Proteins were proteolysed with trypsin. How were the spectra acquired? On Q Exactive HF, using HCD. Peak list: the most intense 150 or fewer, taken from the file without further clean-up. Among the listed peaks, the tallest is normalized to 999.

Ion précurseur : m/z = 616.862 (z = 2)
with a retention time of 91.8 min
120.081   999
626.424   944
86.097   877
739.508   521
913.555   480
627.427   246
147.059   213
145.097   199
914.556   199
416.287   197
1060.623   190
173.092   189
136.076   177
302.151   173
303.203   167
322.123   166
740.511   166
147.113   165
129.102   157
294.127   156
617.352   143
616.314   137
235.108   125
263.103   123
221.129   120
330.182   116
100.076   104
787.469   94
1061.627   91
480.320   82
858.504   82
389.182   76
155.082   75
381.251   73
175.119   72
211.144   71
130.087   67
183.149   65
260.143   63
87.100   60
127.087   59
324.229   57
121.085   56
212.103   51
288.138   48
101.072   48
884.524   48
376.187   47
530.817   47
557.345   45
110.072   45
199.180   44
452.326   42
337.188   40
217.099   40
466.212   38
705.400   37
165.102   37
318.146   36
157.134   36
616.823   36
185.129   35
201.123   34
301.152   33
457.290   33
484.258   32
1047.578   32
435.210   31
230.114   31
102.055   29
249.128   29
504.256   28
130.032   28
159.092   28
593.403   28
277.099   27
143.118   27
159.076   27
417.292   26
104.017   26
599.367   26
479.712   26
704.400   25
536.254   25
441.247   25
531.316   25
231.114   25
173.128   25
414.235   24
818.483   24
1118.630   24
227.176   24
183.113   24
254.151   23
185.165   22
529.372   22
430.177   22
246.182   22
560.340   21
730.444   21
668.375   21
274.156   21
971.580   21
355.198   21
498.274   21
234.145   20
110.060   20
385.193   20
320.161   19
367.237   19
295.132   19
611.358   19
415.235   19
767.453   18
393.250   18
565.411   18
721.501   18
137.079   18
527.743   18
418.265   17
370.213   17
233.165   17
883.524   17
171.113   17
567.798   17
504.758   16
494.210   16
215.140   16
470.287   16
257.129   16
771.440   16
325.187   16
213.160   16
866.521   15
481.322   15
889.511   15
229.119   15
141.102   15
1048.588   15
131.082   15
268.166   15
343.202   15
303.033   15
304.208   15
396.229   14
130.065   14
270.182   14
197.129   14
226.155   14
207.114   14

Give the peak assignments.
147.113 y1 | 246.182 y2 | 303.203 y3 | 416.287 y4 | 529.372 y5 | 626.424 y6 | 739.508 y7 | 913.555 y8 | 1060.623 y9 | 530.817 y9++ | 173.092 b2 | 320.161 b3 | 494.210 b4 | 129.102 y1-H2O | 130.087 y1-NH3 | 155.082 b2-H2O | 302.151 b3-H2O | 145.097 a2 | 466.212 a4 | 143.118 internal LG-CO | 171.113 internal LG | 183.149 internal LP-CO | 199.180 internal IL-CO | 211.144 internal LP | 227.176 internal IL | 260.143 internal C[+71.0371]L-CO | 270.182 internal LGV | 288.138 internal C[+71.0371]L | 294.127 internal FC[+71.0371]-CO | 322.123 internal FC[+71.0371] | 324.229 internal LPI | 381.251 internal PILG | 385.193 internal C[+71.0371]LP | 435.210 internal FC[+71.0371]L | 480.320 internal PILGV | 498.274 internal C[+71.0371]LPI | 536.254 internal TFC[+71.0371]L | 86.097 imm L/I | 120.081 imm F | 87.100 imm L/I isotope | 121.085 imm F isotope | 295.132 internal FC[+71.0371]-CO isotope | 304.208 y3 isotope | 417.292 y4 isotope | 481.322 internal PILGV isotope | 531.316 y9++ isotope | 627.427 y6 isotope | 740.511 y7 isotope | 914.556 y8 isotope | 1061.627 y9 isotope

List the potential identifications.
ATFC[+71.0371]LPILGVK
P(correct): 0.90